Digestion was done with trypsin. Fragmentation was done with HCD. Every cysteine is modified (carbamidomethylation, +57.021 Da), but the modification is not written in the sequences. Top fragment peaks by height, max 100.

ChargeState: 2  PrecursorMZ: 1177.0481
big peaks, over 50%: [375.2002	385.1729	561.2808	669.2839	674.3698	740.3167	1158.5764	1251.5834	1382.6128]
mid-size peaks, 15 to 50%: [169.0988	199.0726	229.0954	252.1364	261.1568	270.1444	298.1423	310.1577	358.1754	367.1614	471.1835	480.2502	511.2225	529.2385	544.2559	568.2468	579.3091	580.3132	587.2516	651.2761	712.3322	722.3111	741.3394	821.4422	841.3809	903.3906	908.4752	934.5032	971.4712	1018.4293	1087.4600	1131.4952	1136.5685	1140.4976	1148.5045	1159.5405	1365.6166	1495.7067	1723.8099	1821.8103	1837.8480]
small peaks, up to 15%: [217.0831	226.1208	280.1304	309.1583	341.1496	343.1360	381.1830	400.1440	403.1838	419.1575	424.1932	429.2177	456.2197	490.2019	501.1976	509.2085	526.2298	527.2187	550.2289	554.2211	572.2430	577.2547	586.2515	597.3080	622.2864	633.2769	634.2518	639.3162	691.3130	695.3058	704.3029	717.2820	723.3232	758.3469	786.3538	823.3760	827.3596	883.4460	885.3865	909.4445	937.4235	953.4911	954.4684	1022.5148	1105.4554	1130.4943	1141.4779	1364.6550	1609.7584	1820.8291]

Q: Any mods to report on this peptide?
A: Negative.

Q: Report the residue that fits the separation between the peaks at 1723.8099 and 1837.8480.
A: Here the gap is 114.0381, a match for asparagine (N) with its residue mass of 114.0429.

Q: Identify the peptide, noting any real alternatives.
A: ESVSLNNNIMDNNSFLWNNK
Conf.: 0.99

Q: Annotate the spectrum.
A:
mz,ion
199.0726,b2-18
217.0831,b2
261.1568,y2
298.1423,b3-18
343.1360,int. NNN
358.1754,y3-17
375.2002,y3
385.1729,b4-18
403.1838,b4
456.2197,int. LNNN
544.2559,y4-17
561.2808,y4
674.3698,y5
821.4422,y6
841.3809,b8-17
908.4752,y7
953.4911,b9-18
954.4684,b9-17
971.4712,b9
1022.5148,y8
1136.5685,y9
1251.5834,y10
1365.6166,y11-17
1382.6128,y11
1495.7067,y12
1609.7584,y13
1723.8099,y14
1820.8291,y15-17
1837.8480,y15